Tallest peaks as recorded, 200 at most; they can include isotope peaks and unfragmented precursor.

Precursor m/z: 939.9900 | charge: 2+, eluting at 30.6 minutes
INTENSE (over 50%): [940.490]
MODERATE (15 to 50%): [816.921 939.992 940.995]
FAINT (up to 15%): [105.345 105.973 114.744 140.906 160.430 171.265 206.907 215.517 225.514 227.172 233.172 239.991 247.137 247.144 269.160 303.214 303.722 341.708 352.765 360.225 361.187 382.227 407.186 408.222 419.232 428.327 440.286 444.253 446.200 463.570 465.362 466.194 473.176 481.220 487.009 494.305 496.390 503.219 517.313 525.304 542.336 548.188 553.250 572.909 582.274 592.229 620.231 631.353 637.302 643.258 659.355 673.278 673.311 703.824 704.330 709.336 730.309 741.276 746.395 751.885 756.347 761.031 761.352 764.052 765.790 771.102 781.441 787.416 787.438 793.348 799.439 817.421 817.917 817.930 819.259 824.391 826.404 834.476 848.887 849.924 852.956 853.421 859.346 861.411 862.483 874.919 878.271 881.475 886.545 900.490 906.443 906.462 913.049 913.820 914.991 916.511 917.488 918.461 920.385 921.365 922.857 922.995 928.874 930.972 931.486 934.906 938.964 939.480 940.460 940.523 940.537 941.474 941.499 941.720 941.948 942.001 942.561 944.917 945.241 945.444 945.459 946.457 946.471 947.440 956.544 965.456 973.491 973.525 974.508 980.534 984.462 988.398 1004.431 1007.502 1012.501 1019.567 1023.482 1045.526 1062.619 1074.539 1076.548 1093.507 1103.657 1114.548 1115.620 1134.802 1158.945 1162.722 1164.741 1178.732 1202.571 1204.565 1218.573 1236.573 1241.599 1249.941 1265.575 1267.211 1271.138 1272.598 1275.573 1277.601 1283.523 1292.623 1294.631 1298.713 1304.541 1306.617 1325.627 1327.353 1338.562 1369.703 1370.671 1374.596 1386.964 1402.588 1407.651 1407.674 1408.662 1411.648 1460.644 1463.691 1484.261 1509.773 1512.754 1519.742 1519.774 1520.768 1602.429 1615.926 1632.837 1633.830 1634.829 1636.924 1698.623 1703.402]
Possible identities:
#1 FVLINW(+31.99)TGEGVNDVRK: 0.90
Modifications: dioxidation on W6; Calculated mass: 1877.9636 Da; Error: +1.0 ppm; Matched intensity: 24%; Bond coverage: 10 of 15; Source protein: Drebrin-like protein (Dbnl, Q62418); Species: Mus musculus; Observed mass: 1877.965 Da; Order not shown by the fragments: F1-V2, G8-E9, G10-V11, D13-V14, R15-K16
Fragment assignments: y2 303.214, y4 517.313, y5 631.353, y7 787.438, y9 973.491, y10 1074.539, y11 1292.623, y12(2+) 703.824, y13 1519.742, y14 1632.837, y14(2+) 816.921, b2 247.144, b3 360.225, b7 906.462, y11-17 1275.573, b6-18 787.416, b13-17 1460.644, p-18(2+) 930.972, p-17(2+) 931.486, p(2+) 939.992, internal VLIN 440.286, internal INW(+31.99) 446.200, y14(2+) M+1 817.421, y14(2+) M+2 817.917, y14 M+1 1633.830, y14 M+2 1634.829

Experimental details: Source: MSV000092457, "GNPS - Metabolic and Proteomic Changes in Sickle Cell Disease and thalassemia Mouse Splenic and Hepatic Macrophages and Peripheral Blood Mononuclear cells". The sample analysed here came from Mus musculus. Sample conditions: material: spleen macrophages; health: beta-thalassemia; genotype: Hbbth3/+ (heterozygous beta1/beta2 globin deletion). Digest: trypsin. Instrument | timsTOF Pro 2.